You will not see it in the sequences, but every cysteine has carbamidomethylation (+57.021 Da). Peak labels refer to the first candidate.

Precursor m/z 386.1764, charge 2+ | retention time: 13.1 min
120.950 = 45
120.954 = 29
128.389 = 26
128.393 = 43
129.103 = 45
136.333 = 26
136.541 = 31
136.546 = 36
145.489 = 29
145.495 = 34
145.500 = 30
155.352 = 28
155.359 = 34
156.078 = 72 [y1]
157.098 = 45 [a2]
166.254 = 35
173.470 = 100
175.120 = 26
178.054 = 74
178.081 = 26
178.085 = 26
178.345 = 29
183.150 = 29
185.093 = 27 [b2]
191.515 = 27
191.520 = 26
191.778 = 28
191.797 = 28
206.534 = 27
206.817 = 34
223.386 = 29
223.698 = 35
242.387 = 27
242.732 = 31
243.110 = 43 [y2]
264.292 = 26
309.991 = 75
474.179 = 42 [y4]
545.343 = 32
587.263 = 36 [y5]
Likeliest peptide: SPLCASH
Chance of being right: 90%
Lower-ranked matches: none found
Modified residues: only the fixed ones
Formula: C31H50N10O11S
Calculated monoisotopic mass: 770.3381 Da
Intensity explained: 18%
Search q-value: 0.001
Source protein: Glutamate synthase (NADPH) large chain (KsCSTR_24380, Q1Q3W5)
Location: 405-411
Peptide ends: one end was not made by the enzyme
Residues the ladder does not order: S1-P2, C4-A5

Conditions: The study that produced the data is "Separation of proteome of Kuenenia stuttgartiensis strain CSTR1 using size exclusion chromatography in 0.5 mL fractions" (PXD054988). The sample analysed here came from Candidatus Kuenenia stuttgartensis. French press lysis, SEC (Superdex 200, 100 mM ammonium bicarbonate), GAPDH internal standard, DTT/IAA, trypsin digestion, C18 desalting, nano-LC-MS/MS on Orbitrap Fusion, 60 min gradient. Recorded for this sample: run type: fraction series; strain: CSTR1; material: cell extract; extract: size exclusion fraction F3 (0.5 mL); fraction: F3. Cleaved with trypsin. MS/MS on Orbitrap Fusion, fragmentation by HCD.